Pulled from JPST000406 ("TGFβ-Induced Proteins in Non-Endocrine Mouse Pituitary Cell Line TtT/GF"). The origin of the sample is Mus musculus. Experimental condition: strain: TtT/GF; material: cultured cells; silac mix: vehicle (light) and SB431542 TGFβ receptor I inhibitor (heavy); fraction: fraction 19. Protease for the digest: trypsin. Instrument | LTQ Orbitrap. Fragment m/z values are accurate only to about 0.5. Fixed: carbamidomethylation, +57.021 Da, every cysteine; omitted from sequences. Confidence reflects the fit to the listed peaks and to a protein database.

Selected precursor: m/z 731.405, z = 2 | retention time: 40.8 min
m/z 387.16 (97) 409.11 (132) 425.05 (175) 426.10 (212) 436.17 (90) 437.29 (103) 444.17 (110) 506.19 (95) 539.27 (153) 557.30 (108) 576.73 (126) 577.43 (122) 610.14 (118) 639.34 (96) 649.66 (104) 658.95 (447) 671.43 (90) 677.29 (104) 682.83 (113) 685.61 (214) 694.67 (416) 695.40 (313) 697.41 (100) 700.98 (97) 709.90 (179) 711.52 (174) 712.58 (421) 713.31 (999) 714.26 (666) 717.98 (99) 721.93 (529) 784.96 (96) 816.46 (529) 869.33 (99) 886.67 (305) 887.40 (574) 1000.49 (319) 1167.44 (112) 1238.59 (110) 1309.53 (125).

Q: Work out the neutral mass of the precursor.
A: 1460.795 Da [(m/z − 1.00728) × 2].

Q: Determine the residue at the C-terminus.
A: Lysine, K.

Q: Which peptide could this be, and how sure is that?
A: SSSSLLASPSHIAAK[+6.0201]
Confidence in the match: high

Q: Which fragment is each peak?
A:
- y_8, 816.46
- y_8(2+), 409.11
- y_9, 887.40
- y_10, 1000.49
- b_12, 1167.44
- b_13, 1238.59
- b_14, 1309.53
- y_9-H2O, 869.33
- b_5-H2O, 444.17
- b_6-H2O or y_11(2+), 557.30
- p-H2O(2+), 721.93

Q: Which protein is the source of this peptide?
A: Extended synaptotagmin-2 (Esyt2, Q3TZZ7), residues 660 to 674.

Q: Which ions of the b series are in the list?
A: b12, b13 and b14.

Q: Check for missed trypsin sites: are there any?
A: Missed sites: 0.

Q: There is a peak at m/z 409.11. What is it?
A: Peak at m/z 409.11, assigned y_8(2+): the last 8 residues (SPSHIAAK), charge 2+.